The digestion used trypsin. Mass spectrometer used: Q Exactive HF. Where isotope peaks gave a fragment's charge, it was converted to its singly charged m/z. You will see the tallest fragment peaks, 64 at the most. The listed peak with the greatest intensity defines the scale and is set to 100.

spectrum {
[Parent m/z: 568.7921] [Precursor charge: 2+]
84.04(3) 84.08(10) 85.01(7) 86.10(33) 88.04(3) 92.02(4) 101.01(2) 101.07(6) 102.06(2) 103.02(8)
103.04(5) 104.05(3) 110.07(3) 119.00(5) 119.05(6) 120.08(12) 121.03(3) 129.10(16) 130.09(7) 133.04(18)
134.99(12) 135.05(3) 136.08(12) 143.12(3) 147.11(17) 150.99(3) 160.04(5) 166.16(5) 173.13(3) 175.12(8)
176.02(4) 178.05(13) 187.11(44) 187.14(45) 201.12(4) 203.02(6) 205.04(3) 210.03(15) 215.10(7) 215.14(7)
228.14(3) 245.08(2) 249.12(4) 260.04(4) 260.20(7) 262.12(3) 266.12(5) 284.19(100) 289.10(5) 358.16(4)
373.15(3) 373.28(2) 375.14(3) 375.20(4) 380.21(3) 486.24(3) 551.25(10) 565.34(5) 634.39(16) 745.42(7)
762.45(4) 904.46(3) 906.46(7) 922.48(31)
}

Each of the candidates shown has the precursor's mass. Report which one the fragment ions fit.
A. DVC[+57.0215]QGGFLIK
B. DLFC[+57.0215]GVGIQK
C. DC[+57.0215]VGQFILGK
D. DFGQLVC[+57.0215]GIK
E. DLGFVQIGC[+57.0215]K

Candidate A.

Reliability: very strong, 99%
Ions assigned: 84.04: immonium Q-NH3 | 84.08: immonium K-NH3 | 86.10: immonium L/I | 88.04: a1 | 101.07: immonium Q | 120.08: immonium F | 129.10: y1-H2O | 130.09: y1-NH3 | 133.04: immonium C(cam) | 147.11: y1 | 187.11: a2 | 215.10: b2 | 260.20: y2 | 262.12: int GGF | 373.28: y3 | 375.14: b3 | 375.20: int GGFL | 634.39: y6 | 745.42: y7-NH3 | 762.45: y7 | 922.48: y8